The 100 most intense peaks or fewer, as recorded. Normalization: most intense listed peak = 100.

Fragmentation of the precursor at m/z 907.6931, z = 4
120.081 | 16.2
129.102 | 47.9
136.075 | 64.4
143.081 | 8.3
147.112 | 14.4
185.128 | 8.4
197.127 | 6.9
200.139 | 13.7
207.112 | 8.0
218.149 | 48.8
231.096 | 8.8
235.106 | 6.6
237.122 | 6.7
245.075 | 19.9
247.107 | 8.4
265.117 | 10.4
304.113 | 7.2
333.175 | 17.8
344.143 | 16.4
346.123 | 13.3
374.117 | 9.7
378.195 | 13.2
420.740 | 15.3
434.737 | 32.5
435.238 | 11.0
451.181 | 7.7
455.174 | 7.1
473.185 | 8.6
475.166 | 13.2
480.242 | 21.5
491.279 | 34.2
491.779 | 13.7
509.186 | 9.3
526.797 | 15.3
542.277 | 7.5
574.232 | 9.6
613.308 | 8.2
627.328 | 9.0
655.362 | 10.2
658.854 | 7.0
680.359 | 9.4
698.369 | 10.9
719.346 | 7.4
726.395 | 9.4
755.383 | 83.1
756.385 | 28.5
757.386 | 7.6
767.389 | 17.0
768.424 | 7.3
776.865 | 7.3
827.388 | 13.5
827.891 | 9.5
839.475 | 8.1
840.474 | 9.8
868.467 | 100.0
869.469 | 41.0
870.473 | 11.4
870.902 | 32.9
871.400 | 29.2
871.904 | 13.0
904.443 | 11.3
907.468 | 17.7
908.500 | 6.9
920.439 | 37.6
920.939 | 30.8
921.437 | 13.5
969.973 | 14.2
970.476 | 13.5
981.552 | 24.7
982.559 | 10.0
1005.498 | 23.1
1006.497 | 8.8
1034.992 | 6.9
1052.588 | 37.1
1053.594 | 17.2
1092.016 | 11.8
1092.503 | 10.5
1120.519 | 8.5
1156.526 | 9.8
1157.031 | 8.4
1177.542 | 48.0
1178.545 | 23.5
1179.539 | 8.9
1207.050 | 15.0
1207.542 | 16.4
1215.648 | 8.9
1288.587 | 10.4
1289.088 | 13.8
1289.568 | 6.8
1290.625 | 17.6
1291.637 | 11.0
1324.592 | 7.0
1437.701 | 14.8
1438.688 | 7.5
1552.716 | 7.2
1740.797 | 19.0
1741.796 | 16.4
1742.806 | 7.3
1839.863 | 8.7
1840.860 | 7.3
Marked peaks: 147.112 is y1 +K, 218.149 is y2 +A, 333.175 is y3 +D, 480.242 is y4 +F, 680.359 is y6 +SI, 767.389 is y7 +S, 904.443 is y8 +H, 1005.498 is y9 +T, 1120.519 is y10 +D, 1177.542 is y11 +G, 1290.625 is y12 +L, 1437.701 is y13 +F, 719.346 is y13²⁺, 1552.716 is y14 +D, 776.865 is y14²⁺, 827.388 is y15²⁺ +T, 1740.797 is y16 +S, 870.902 is y16²⁺, 1839.863 is y17 +V, 920.439 is y17²⁺, 969.973 is y18²⁺ +V, 1092.016 is y20²⁺ +DE, 1156.526 is y21²⁺ +E, 1207.050 is y22²⁺ +T, 1288.587 is y23²⁺ +Y, 143.081 is b2 +AA, 627.328 is b7, 698.369 is b8 +A, 755.383 is b9 +G, 378.195 is b9²⁺, 868.467 is b10 +I, 434.737 is b10²⁺, 981.552 is b11 +L, 491.279 is b11²⁺, 1052.588 is b12 +A, 526.797 is b12²⁺, 1215.648 is b13 +Y, 658.854 is b14²⁺ +T, 129.102 is y1-H2O, 200.139 is y2-H2O, 840.474 is a10, 185.128 is internal-LA, 207.112 is internal-AY-CO, 231.096 is internal-TE, 235.106 is internal-AY, 237.122 is internal-YT-CO, 245.075 is internal-ED, 247.107 is internal-YT-H2O, 265.117 is internal-YT, 304.113 is internal-STD, 344.143 is internal-DEV, 346.123 is internal-TED, 374.117 is internal-EDE, 451.181 is internal-STDF, 473.185 is internal-EDEV, 475.166 is internal-TEDE, 509.186 is internal-YTED, 120.081 is imm F, 136.075 is imm Y, 435.238 is b10²⁺ M+1, 491.779 is b11²⁺ M+1, 756.385 is b9 M+1, 757.386 is b9 M+2, 827.891 is y15²⁺ M+1, 869.469 is b10 M+1, 870.473 is b10 M+2, 871.400 is y16²⁺ M+1, 871.904 is y16²⁺ M+2, 920.939 is y17²⁺ M+1, 921.437 is y17²⁺ M+2, 970.476 is y18²⁺ M+1, 982.559 is b11 M+1, 1006.497 is y9 M+1, 1053.594 is b12 M+1, 1157.031 is y21²⁺ M+1, 1178.545 is y11 M+1, 1179.539 is y11 M+2, 1207.542 is y22²⁺ M+1, 1289.088 is y23²⁺ M+1, 1291.637 is y12 M+1, 1741.796 is y16 M+1, 1742.806 is y16 M+2, 1840.860 is y17 M+1
Possible peptides:
1. AAAKGPMAGILAYTEDEVVSTDFLGDTHSSIFDAK	99%
Mass error: -0.5 ppm; Backbone bonds with an ion: 27 of 34; Protein: Glyceraldehyde-3-phosphate dehydrogenase, testis-specific (GAPDHS, O14556); Organism: Homo sapiens; Neutral mass: 3626.743 Da; Residues the ladder does not order: A3-M7, D16-E17, S30-I31

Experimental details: The sample derives from Homo sapiens. The protease used was trypsin. Fragmentation was carried out by HCD.